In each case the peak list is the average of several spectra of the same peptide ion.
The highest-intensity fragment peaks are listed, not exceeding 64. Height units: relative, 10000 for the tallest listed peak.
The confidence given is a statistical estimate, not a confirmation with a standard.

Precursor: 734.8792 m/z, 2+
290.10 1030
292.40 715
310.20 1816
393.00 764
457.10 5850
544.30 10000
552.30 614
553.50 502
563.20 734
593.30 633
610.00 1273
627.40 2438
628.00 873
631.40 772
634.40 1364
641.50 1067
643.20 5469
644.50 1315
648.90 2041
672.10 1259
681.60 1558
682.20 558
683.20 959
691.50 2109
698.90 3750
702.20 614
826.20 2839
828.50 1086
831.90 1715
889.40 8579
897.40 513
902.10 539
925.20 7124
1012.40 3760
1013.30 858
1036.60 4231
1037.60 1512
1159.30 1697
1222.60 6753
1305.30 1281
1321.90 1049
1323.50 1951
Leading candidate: FVDAFFVVSFYK
Assignment confidence: 0.99
Other candidates: none found
Chemical formula: C76H101N13O17
Calculated mass: 1467.7438 Da
Matched intensity: 65%
Protein match: E3 ubiquitin-protein ligase pub1 (pub1, Q92462)
Position in protein: 519-530
Assigned peaks:
y2+	310.20
y3+	457.10
y4+	544.30
y5+	643.20
y7+	889.40
y8+	1036.60
y10+	1222.60
b7+	826.20
b8+	925.20
b9+	1012.40
b10+	1159.30
b5-NH3+	563.20
a5+	552.30
a8+	897.40
b9+ iso1	1013.30
y8+ iso1	1037.60

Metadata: Organism: Schizosaccharomyces pombe. Frag. method: CID. MS2 resolution: low (0.5 m/z tolerance).